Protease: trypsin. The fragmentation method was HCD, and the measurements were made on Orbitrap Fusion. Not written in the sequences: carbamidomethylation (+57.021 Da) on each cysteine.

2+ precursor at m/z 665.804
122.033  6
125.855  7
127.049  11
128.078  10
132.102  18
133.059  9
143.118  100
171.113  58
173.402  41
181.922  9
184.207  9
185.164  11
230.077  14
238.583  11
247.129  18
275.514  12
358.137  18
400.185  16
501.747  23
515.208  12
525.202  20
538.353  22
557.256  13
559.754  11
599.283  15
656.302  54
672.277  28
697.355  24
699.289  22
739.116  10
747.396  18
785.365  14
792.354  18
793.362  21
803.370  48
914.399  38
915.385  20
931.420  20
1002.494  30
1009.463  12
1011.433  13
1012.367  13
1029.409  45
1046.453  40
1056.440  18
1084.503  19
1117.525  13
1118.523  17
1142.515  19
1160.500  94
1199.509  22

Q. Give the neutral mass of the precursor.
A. The calculation (m/z − 1.00728) × 2 returns 1329.593 Da.

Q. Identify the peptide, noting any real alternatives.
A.
1) AVNDQFGHSAGDL (99%)

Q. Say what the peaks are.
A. 132.102 (y1), 247.129 (y2), 599.283 (y6), 656.302 (y7), 803.370 (y8), 931.420 (y9), 1046.453 (y10), 1160.500 (y11), 171.113 (b2), 400.185 (b4), 1199.509 (b12), 785.365 (y8-H2O), 914.399 (y9-NH3), 143.118 (a2), 230.077 (int ND), 358.137 (int NDQ)

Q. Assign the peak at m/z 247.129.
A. m/z 247.129 represents y2, namely the last 2 residues (DL), charge 1+.

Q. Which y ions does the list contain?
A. y1, y2, y6, y7, y8, y9, y10 and y11.